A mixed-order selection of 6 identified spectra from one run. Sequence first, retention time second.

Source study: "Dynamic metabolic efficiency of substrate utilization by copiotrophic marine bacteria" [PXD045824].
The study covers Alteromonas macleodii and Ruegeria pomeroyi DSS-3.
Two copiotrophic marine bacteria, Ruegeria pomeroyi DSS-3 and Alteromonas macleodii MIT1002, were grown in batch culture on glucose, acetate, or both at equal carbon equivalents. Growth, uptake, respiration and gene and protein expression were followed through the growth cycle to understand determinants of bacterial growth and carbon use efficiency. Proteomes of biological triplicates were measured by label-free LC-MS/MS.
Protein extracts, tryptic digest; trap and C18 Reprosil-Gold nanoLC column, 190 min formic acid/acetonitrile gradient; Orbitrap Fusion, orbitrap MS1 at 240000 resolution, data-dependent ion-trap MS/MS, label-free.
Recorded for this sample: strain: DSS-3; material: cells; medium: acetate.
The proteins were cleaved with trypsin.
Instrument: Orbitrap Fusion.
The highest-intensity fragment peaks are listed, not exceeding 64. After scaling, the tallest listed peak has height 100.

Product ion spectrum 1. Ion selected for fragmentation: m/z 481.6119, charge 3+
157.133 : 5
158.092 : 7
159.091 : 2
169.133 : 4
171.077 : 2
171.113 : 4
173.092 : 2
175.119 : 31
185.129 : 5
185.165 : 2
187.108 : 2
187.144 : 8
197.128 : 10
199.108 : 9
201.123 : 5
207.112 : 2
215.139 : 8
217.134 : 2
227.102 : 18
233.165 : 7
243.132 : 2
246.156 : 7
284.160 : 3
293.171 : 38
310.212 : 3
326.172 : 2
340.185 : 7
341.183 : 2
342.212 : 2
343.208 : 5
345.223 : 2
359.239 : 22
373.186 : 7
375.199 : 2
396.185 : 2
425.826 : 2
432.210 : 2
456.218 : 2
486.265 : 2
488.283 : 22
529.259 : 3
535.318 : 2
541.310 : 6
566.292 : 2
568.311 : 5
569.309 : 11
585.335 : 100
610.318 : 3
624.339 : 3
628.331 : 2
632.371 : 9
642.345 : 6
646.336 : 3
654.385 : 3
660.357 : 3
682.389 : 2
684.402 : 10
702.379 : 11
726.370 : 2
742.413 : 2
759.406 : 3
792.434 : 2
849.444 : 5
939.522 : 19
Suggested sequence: ITLSTSGVVPEIAR - 0.99
What each peak is: y(1) at 175.119; y(2) at 246.156; y(3) at 359.239; y(4) at 488.283; y(5) at 585.335; y(5)^2 at 293.171; y(6) at 684.402; b(2) at 215.139; b(7) at 660.357; y(1)-NH3 at 158.092; y(3)-NH3 at 342.212; y(5)-NH3 at 568.311; b(2)-H2O at 197.128; b(3)-H2O at 310.212; b(7)-H2O at 642.345; a(2) at 187.144; int(IA-CO) at 157.133; int(IA) at 185.129; int(PE-CO) at 199.108; int(LS) at 201.123; int(PE) at 227.102; int(EI) at 243.132; int(VPE) at 326.172; int(PEI) at 340.185
tR = 94.7 min

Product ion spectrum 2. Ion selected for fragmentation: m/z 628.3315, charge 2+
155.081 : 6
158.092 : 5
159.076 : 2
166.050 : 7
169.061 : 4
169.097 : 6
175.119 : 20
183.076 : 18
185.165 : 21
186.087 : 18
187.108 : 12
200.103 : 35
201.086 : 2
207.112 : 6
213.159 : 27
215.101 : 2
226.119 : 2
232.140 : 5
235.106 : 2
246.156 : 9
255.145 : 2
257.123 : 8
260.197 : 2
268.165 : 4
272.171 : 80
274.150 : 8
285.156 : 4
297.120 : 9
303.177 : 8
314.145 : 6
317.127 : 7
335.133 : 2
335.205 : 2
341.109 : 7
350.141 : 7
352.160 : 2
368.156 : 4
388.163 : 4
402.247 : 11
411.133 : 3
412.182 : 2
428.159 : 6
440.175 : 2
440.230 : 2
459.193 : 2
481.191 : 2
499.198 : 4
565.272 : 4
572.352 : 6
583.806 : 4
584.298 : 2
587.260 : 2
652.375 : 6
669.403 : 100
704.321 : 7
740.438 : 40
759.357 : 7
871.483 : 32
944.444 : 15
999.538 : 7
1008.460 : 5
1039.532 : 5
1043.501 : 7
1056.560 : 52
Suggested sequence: AQGQMAPGIVAGR - 0.99
What each peak is: y(1) at 175.119; y(2) at 232.140; y(3) at 303.177; y(4) at 402.247; y(6) at 572.352; y(7) at 669.403; y(7)^2 at 335.205; y(8) at 740.438; y(9) at 871.483; y(10) at 999.538; y(11) at 1056.560; b(2) at 200.103; b(3) at 257.123; b(6) at 587.260; y(1)-NH3 at 158.092; y(7)-NH3 at 652.375; y(11)-NH3 at 1039.532; y(12)-NH3^2 at 584.298; b(2)-NH3 at 183.076; b(4)-NH3 at 368.156; b(5)-NH3 at 499.198; int(PG) at 155.081; int(AP) at 169.097; int(IV-CO) at 185.165; int(QG) at 186.087; int(IV) at 213.159; int(APG) at 226.119; int(PGI) at 268.165; int(QGQ) at 314.145; int(GQM) at 317.127; int(GQMA) at 388.163
tR = 56.6 min

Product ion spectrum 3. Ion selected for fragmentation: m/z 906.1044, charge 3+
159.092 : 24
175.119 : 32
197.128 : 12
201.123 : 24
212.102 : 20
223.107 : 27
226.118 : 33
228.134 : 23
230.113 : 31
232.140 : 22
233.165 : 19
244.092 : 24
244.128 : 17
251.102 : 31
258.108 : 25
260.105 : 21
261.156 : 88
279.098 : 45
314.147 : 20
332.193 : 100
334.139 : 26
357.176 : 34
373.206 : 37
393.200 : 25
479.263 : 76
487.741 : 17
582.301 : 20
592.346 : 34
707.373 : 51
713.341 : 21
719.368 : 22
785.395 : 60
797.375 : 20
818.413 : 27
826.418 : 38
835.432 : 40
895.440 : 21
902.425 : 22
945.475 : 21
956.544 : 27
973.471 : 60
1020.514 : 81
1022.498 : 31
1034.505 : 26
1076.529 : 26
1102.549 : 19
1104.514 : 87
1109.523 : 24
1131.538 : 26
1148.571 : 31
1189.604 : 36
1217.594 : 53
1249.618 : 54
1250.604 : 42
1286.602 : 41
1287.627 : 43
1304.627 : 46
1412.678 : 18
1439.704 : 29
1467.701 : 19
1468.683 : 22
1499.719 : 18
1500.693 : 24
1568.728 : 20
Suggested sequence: YDIPREQAMLSYTQNAQDLFANK - 0.99
What each peak is: y(2) at 261.156; y(3) at 332.193; y(4) at 479.263; y(5) at 592.346; y(6) at 707.373; y(7) at 835.432; y(9) at 1020.514; y(10) at 1148.571; y(11) at 1249.618; y(12) at 1412.678; y(13) at 1499.719; b(2) at 279.098; b(7) at 902.425; b(8) at 973.471; b(9) at 1104.514; b(10) at 1217.594; b(11) at 1304.627; b(12) at 1467.701; b(13) at 1568.728; y(2)-NH3 at 244.128; y(7)-NH3 at 818.413; y(10)-NH3 at 1131.538; a(2) at 251.102; a(8) at 945.475; a(10) at 1189.604; a(12) at 1439.704; int(LS) at 201.123; int(TQ-H2O) at 212.102; int(TQ) at 230.113; int(QD) at 244.092; int(EQ) at 258.108; int(QNA) at 314.147; int(QDL) at 357.176; int(PREQA) at 582.301; int(PREQAM) at 713.341
tR = 111.1 min

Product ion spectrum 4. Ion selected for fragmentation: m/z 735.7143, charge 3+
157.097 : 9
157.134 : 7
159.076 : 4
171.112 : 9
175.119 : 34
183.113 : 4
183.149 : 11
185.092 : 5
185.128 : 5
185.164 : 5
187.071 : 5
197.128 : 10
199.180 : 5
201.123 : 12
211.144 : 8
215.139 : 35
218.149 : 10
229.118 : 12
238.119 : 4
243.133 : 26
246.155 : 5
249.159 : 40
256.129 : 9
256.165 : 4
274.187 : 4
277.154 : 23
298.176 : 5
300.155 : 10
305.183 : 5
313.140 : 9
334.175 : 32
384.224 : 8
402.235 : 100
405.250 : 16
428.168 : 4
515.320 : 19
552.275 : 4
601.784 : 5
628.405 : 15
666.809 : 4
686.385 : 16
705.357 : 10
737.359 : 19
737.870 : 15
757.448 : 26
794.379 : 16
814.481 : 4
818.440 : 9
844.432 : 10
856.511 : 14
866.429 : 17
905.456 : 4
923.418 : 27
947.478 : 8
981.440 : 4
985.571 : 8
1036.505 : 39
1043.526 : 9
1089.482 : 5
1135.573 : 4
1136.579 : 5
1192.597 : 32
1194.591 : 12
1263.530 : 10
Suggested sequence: LEGGKGYLEDGTEVEIIPSAK - 0.99
What each peak is: y(2) at 218.149; y(3) at 305.183; y(4) at 402.235; y(5) at 515.320; y(6) at 628.405; y(7) at 757.448; y(8) at 856.511; y(9) at 985.571; b(2) at 243.133; b(3) at 300.155; b(7) at 705.357; b(8) at 818.440; b(9) at 947.478; y(2)-NH3 at 201.123; y(4)-H2O at 384.224; y(5)-H2O^2 at 249.159; b(12)-H2O^2 at 601.784; b(13)-NH3^2 at 666.809; a(2) at 215.139; int(PS-CO) at 157.097; int(GT) at 159.076; int(IP-CO) at 183.149; int(PS) at 185.092; int(EG) at 187.071; int(IP) at 211.144; int(EV) at 229.118; int(PSA-H2O) at 238.119; int(PSA) at 256.129; int(YL) at 277.154; int(IPS) at 298.176; int(GYL) at 334.175
tR = 88.3 min

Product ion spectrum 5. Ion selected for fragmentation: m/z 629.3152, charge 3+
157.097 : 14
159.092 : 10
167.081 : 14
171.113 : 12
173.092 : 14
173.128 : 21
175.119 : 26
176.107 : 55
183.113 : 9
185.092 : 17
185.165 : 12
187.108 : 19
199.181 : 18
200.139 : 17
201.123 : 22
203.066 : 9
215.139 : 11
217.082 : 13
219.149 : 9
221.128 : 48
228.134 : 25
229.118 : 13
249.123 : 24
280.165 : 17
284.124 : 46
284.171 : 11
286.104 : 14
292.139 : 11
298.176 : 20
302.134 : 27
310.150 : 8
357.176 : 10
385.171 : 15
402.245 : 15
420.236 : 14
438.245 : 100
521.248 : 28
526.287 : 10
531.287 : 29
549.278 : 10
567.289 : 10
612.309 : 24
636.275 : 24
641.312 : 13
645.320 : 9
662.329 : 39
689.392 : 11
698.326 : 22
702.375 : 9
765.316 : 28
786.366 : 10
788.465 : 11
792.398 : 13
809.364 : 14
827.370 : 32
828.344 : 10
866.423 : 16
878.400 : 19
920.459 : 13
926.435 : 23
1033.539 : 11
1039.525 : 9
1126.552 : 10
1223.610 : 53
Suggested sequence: FTDSVIPSLVEMEPGHK - 0.99
What each peak is: y(2) at 284.171; y(4) at 438.245; y(5) at 567.289; y(6) at 698.326; y(7) at 827.370; y(8) at 926.435; y(9) at 1039.525; y(10) at 1126.552; y(11) at 1223.610; y(11)^2 at 612.309; b(2) at 249.123; y(4)-H2O at 420.236; y(5)-H2O at 549.278; y(7)-H2O at 809.364; b(6)-H2O at 645.320; a(2) at 221.128; int(IPS-H2O) at 280.165; int(EPG) at 284.124; int(PGH) at 292.139; int(IPS) at 298.176; int(DSV) at 302.134; int(PSLVE) at 526.287
tR = 105.9 min

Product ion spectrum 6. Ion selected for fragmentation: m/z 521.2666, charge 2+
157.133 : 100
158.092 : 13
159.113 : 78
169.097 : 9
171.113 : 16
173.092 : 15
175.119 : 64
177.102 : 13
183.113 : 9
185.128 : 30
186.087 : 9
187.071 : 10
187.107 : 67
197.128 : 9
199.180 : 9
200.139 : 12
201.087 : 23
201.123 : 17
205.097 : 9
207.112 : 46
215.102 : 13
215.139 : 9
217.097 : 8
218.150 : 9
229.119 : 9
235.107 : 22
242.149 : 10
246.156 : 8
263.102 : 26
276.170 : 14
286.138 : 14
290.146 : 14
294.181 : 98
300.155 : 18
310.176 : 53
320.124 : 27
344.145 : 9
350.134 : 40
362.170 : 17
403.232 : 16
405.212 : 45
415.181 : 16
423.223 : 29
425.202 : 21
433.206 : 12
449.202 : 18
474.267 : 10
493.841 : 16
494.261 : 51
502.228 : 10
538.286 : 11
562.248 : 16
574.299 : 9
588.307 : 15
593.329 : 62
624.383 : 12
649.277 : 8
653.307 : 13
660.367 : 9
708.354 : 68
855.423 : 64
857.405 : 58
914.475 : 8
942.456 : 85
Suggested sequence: VSFDVAEFK - 0.99
What each peak is: y(2) at 294.181; y(3) at 423.223; y(4) at 494.261; y(5) at 593.329; y(6) at 708.354; y(7) at 855.423; y(8) at 942.456; b(2) at 187.107; b(4) at 449.202; y(2)-H2O at 276.170; y(3)-H2O at 405.212; b(2)-H2O at 169.097; a(2) at 159.113; int(VA) at 171.113; int(AE-CO) at 173.092; int(AE) at 201.087; int(SF-CO) at 207.112; int(DV) at 215.102; int(SF-H2O) at 217.097; int(SF) at 235.107; int(FD) at 263.102; int(DVA) at 286.138; int(VAE) at 300.155; int(SFD) at 350.134; int(FDV) at 362.170; int(DVAE) at 415.181; int(FDVA) at 433.206
Another precursor seems to contribute: ALGFDIDYK [z=2] - b(2) at 185.128; b(3) at 242.149; y(2) at 310.176; y(3) at 425.202; y(4) at 538.286; y(7) at 857.405
tR = 92.0 min